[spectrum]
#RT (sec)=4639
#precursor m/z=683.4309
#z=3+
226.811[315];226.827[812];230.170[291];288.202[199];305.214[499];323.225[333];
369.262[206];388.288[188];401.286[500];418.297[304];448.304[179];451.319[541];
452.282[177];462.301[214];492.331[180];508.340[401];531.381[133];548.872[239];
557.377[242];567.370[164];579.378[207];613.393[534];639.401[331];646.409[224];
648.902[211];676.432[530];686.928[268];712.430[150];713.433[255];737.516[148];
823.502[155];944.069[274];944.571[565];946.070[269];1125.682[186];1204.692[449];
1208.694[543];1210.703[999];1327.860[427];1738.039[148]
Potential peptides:
  [+304.2071]-K[+304.2071]VFLEFPAGK[+304.2071] [almost certain, 99%]
Mods: a TMTpro tag on the N-terminus, a TMTpro tag on K1 and a TMTpro tag on K10 | Monoisotopic mass: 2047.2652 Da | Precursor error: +2.8 ppm | Bond coverage: 8 of 9 | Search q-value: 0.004 | Source protein: GDP-mannose pyrophosphatase (nudF, Q6MIH8) | Protein positions: 69-78 | Protein's organism: Bdellovibrio bacteriovorus | Measured neutral mass: 2047.271 Da
Fragment assignments: y1 451.319; b5++ 613.393; y4 676.432; cleaved tag 305.214; y2 508.340; b6++ 686.928; b4++ 548.872; y3 579.378; b1++ 369.262; b3++ 492.331; y5 823.502; b1 737.516

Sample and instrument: Taxon: Bdellovibrio bacteriovorus HD100. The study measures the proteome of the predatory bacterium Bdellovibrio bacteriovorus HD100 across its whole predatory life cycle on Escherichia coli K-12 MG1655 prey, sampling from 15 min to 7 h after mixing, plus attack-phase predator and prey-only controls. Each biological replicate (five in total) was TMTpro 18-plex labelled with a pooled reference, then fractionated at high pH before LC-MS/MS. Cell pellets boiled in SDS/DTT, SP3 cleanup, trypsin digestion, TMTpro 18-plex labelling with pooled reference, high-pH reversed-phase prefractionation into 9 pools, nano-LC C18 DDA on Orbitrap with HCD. Recorded for this sample: strain: HD100 and K-12 MG1655; material: cell pellet; genotype: wild type; medium: Ca/HEPES buffer. Cleaved with trypsin. Tandem mass spectra were obtained on Orbitrap Fusion Lumos.